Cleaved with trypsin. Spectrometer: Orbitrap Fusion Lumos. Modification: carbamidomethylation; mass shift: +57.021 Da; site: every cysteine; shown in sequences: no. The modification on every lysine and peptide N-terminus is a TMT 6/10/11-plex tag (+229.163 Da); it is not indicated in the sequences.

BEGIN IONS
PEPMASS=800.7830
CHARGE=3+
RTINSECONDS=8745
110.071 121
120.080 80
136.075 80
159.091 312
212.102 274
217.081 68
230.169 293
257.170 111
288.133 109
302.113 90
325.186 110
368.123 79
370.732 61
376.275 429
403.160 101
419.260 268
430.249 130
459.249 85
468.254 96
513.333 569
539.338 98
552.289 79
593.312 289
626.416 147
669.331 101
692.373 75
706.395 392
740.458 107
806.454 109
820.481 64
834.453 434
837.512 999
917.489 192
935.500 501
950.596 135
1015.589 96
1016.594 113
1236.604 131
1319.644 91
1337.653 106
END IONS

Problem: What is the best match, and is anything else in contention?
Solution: AEYLQTWDTLLPNIHK (99%)

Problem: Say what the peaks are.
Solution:
m/z 376.275: y1
m/z 513.333: y2
m/z 257.170: y2^2
m/z 626.416: y3
m/z 740.458: y4
m/z 370.732: y4^2
m/z 837.512: y5
m/z 419.260: y5^2
m/z 950.596: y6
m/z 430.249: b2
m/z 593.312: b3
m/z 706.395: b4
m/z 834.453: b5
m/z 935.500: b6
m/z 1236.604: b8
m/z 1337.653: b9
m/z 820.481: y5-NH3
m/z 917.489: b6-H2O
m/z 1319.644: b9-H2O
m/z 806.454: a5
m/z 212.102: PN internal
m/z 217.081: DT internal
m/z 288.133: TW internal
m/z 302.113: WD internal
m/z 325.186: LPN internal
m/z 403.160: TWD internal
m/z 110.071: imm(H)
m/z 136.075: imm(Y)
m/z 159.091: imm(W)
m/z 230.169: tag ion

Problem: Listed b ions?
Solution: b2, b3, b4, b5, b6, b8 and b9.

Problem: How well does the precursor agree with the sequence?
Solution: Theory gives m/z 800.7824; the error is then +0.7 ppm.